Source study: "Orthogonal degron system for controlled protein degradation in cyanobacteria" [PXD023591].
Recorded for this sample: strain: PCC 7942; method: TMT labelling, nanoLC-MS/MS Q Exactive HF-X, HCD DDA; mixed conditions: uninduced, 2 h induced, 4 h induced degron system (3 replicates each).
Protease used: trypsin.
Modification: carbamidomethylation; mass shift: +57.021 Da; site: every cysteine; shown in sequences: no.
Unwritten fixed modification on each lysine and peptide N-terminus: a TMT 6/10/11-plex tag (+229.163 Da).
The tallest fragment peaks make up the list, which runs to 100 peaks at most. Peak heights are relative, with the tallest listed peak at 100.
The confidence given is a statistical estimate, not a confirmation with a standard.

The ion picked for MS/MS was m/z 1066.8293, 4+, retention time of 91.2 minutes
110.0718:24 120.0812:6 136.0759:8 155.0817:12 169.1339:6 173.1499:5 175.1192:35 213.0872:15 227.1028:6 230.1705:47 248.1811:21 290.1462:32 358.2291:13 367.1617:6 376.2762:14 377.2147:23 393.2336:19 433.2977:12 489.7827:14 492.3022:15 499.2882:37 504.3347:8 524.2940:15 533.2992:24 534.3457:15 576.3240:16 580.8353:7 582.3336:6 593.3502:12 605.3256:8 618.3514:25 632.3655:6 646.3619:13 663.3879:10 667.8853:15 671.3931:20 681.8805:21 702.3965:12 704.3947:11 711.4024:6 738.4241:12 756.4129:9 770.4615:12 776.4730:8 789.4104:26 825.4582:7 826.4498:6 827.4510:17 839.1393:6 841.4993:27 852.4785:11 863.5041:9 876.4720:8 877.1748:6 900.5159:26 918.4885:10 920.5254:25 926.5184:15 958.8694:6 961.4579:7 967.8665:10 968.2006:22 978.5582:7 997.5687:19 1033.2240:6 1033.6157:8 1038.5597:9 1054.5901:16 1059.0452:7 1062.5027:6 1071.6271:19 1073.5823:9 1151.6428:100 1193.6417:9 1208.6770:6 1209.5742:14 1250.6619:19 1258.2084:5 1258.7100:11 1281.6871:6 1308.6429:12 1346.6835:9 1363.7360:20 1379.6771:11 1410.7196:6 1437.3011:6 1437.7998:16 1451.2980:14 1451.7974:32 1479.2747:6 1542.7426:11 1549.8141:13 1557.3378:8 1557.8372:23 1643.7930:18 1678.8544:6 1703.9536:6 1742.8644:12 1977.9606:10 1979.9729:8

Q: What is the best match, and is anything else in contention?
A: QGNKYNQAILDASDRLVAVLSGEPDPGPPVVIDTTR (prob. 99%)

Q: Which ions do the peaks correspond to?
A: 1151.64 is y11, 230.17 is cleaved tag, 499.29 is y9^2, 175.12 is y1, 1451.80 is b23^2 M+1, 900.52 is y8, 377.21 is y3, 1557.84 is b25^2 M+1, 968.20 is b23^3 M+1, 681.88 is b8^2, 393.23 is y7-H2O^2, 997.57 is y9, 1054.59 is y10, 576.32 is y11^2, 1451.30 is b23^2, 646.36 is b7^2, 358.23 is b1, 738.42 is b9^2, 852.48 is b11^2, 704.39 is y6, 1258.71 is b19^2 M+1, 967.87 is b23^3, 1038.56 is b25^3, 1193.64 is y23-NH3^2, 136.08 is Y immonium, 605.33 is y5, 1557.34 is b25^2, 367.16 is internal PDPG, 1703.95 is b11, 839.14 is b19^3, 1208.68 is b18^2, 582.33 is b6^2, 1258.21 is b19^2

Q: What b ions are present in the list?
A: b1, b6, b7, b8, b9, b11, b18, b19, b23 and b25.